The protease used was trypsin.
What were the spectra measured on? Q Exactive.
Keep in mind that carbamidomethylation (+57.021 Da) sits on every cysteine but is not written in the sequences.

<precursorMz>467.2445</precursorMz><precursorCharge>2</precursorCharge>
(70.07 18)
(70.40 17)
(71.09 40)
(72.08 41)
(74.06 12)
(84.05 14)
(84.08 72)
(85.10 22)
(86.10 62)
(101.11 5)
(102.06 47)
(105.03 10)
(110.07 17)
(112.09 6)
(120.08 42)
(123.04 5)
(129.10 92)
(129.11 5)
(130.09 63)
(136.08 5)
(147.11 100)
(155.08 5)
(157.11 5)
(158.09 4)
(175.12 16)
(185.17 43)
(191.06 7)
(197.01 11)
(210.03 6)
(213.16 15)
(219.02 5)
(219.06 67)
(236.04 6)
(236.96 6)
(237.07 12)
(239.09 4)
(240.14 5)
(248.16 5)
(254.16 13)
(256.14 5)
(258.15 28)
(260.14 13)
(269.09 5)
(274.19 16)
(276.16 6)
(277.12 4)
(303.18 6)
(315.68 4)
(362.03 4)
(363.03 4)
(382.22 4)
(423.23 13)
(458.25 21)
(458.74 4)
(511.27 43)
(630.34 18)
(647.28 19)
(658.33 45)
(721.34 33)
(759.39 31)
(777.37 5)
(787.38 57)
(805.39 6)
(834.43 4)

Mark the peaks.
147.11 (y1), 276.16 (y2), 423.23 (y3), 254.16 (b2), 382.22 (b3), 511.27 (b4), 256.14 (b4++), 658.33 (b5), 787.38 (b6), 129.10 (y1-H2O), 130.09 (y1-NH3), 258.15 (y2-H2O), 129.11 (a1), 630.34 (a5), 759.39 (a6), 70.07 (imm(P)), 84.05 (imm(E-H2O)), 84.08 (imm(K-NH3)), 101.11 (imm(K)), 102.06 (imm(E)), 112.09 (imm(R-NH3)), 120.08 (imm(F))

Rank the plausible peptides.
RPQEFEK
Match probability: 0.99

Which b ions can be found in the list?
b2, b3, b4, b5 and b6.